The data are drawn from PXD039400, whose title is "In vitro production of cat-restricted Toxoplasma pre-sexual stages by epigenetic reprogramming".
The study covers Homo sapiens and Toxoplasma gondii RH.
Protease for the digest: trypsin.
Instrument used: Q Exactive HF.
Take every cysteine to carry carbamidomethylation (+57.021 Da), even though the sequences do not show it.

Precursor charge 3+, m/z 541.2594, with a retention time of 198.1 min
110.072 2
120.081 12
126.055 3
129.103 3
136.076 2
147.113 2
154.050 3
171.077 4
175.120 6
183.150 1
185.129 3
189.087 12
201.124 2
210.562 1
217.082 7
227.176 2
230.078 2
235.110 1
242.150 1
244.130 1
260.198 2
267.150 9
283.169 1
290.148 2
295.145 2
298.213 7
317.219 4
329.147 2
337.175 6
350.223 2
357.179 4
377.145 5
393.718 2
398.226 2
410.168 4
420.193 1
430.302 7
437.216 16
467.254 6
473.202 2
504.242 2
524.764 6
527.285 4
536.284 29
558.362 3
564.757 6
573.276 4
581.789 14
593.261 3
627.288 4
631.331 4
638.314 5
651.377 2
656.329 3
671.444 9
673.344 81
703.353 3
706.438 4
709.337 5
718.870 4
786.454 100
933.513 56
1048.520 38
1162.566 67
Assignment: SESGVNDFLHVFDR [confident]
Modified residues: none | Calculated mass: 1620.7532 Da | Share of listed intensity explained: 53% | Backbone bonds with an ion: 11 of 13 | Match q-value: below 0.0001 | Protein: Putative transmembrane protein (BN1205_025230, V4Z655) | Protein positions: 1120-1133 | Organism: Toxoplasma gondii
Assigned peaks: 110.072 (H immonium), 120.081 (F immonium), 175.120 (y1), 189.087 (a2), 217.082 (b2), 230.078 (internal ND), 244.130 (internal SGV), 290.148 (y2), 329.147 (internal VND), 337.175 (y5^2+), 377.145 (internal NDF), 393.718 (y6^2+), 420.193 (y3-17), 437.216 (y3), 467.254 (y7^2+), 524.764 (y8^2+), 536.284 (y4), 573.276 (y9-17^2+), 581.789 (y9^2+), 631.331 (y10^2+), 673.344 (y5), 703.353 (y12^2+), 1048.520 (y8), 1162.566 (y9)